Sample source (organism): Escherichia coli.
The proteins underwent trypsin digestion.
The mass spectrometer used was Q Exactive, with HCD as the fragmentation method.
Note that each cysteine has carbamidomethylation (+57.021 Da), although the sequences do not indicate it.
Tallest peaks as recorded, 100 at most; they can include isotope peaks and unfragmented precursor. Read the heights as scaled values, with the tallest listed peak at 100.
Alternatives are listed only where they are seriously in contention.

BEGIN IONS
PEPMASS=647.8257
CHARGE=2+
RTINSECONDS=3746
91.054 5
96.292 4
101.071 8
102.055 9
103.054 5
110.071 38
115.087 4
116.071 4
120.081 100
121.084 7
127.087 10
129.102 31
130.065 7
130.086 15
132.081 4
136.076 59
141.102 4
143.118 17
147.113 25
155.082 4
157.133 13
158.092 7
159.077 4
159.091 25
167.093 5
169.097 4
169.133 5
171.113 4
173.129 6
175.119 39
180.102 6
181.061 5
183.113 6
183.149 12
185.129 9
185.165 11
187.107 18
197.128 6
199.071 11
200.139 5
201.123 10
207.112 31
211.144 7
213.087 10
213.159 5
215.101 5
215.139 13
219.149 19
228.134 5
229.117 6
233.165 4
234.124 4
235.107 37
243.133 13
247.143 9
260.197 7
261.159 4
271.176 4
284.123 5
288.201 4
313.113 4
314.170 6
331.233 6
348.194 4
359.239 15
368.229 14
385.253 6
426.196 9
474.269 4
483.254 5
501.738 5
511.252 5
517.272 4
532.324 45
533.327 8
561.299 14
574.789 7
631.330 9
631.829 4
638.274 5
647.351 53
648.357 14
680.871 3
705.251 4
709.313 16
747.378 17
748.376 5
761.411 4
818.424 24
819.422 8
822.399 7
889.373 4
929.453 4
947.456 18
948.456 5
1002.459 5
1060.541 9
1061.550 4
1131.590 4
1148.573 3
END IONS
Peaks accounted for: imm(Y) at 136.076; y1+ at 175.119; b2+ at 235.107; a2+ at 207.112; imm(W) at 159.091; y7+ at 818.424; y8+ at 947.456; y6+ at 747.378; y3+ at 359.239; y5+ at 561.299; y9+ at 1060.541; imm(E) at 102.055; y7+ 13C at 819.422; y1-NH3+ at 158.092; int(ALE) at 314.170; y8+ 13C at 948.456; y6+ 13C at 748.376; y2+ at 288.201; y2-NH3+ at 271.176; y4+ at 474.269; y9+ 13C at 1061.550; y8-H2O+ at 929.453; b3+ at 348.194; y10+ at 1131.590
Suggested sequence: YALEAWSDALR, probability 0.99
Modifications: none
Calculated monoisotopic mass: 1293.6354 Da
Matched intensity: 31%
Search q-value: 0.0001
Protein: Uncharacterized oxidoreductase YbbO (ybbO, P0AFP4)
Protein's organism: Escherichia coli
Observed mass: 1293.637 Da